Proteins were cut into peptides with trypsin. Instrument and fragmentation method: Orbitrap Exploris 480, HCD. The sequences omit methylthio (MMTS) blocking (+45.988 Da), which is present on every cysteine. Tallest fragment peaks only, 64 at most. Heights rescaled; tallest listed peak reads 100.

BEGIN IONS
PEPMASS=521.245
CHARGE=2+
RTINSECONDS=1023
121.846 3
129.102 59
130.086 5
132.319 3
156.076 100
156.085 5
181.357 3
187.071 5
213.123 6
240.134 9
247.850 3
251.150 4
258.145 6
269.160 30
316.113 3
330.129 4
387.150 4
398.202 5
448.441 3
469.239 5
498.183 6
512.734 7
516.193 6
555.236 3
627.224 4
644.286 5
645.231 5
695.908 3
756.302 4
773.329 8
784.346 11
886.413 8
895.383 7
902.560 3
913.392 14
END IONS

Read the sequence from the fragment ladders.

The precursor is at m/z 521.245, its charge is 2+, and its neutral mass is 1040.475 Da.

y fragments, read from the C-terminus, starting with one water and one proton (19.018):
y1 156.076: +137.058 = H
y2 269.160: +113.084 = L/I
y3 398.202: +129.042 = E
y4 469.239: +71.037 = A
y(n) 784.346: +315.107 = a mass that would fit E + W
y(n) 913.392: +129.046 = E
The whole peptide (MH+) lies 128.09 above the last y ion, matching K

Beginning at a proton (1.007), read the b ions from the N-terminus:
b2 258.145: +257.138 = a mass that would fit E + K, or R + T
b(n) 644.286: +386.141 = a stretch that the mass alone does not identify
b(n) 773.329: +129.043 = E
b(n) 886.413: +113.084 = L/I
Subtracting water and the last b ion from MH+: 137.06 = H

Putting the steps together: KE[315.107 Da]AELH. This is not a full sequence. Any L could be I.

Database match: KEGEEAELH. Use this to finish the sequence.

GEE accounts for the 315.107 gap (calc. 315.107).
Whole peptide: calculated 1040.477 Da, measured 1040.475.

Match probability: 0.99
Labelled peaks: 156.076 y1+ | 187.071 int(EG) | 240.134 b2-H2O+ | 251.150 y2-H2O+ | 258.145 b2+ | 269.160 y2+ | 316.113 int(EGE) | 330.129 int(EEA) | 387.150 int(GEEA) | 398.202 y3+ | 469.239 y4+ | 512.734 parent-NH3++ | 555.236 b5-H2O+ | 644.286 b6+ | 756.302 b7-NH3+ | 773.329 b7+ | 784.346 y7+ | 886.413 b8+ | 895.383 y8-H2O+ | 913.392 y8+